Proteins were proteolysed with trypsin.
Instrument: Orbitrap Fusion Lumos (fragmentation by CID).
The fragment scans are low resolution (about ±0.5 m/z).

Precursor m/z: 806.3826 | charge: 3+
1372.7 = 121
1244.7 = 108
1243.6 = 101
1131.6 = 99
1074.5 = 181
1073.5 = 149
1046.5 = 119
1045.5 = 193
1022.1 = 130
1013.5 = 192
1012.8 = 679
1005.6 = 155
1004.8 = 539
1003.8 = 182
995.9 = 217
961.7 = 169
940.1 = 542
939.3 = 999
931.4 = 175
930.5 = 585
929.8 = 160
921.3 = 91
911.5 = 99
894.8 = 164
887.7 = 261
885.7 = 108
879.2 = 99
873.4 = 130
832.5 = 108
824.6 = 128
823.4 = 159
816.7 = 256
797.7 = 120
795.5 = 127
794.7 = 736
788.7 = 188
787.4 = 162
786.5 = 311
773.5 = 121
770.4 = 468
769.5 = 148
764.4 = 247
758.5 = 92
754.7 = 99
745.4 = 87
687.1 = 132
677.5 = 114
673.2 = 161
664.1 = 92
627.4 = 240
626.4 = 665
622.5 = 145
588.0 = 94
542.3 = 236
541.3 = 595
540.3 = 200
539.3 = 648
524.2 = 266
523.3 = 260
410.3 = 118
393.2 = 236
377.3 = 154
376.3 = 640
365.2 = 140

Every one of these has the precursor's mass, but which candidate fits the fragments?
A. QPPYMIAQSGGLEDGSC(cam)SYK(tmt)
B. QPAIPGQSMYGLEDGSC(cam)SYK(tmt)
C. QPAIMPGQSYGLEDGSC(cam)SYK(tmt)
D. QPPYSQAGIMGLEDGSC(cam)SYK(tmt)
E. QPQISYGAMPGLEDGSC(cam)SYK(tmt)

C
Counting the matched b and y ions gives 15 for A, 17 for B, 21 for C, 16 for D and 14 for E.

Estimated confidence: very high, 99%
Fragment ions: {"y_1": 376.3, "y_1 M+1": 377.3, "b_4-17": 393.2, "b_4": 410.3, "y_7^2+ or b_5-18": 523.3, "b_5-17": 524.2, "y_2": 539.3, "y_2 M+1": 540.3, "b_5": 541.3, "b_5 M+1": 542.3, "y_8^2+": 588.0, "b_12^2+": 622.5, "y_3": 626.4, "y_3 M+1": 627.4, "b_13^2+": 687.1, "y_11^2+": 754.7, "y_4": 786.5, "y_4 M+1": 787.4, "b_16^2+": 816.7, "b_8": 823.4, "y_5": 873.4, "y_6": 930.5, "y_6 M+1": 931.4, "y_15^2+": 939.3, "y_16^2+": 1004.8, "y_7": 1045.5, "y_7 M+1": 1046.5, "b_10": 1073.5, "b_12": 1243.6, "b_13": 1372.7}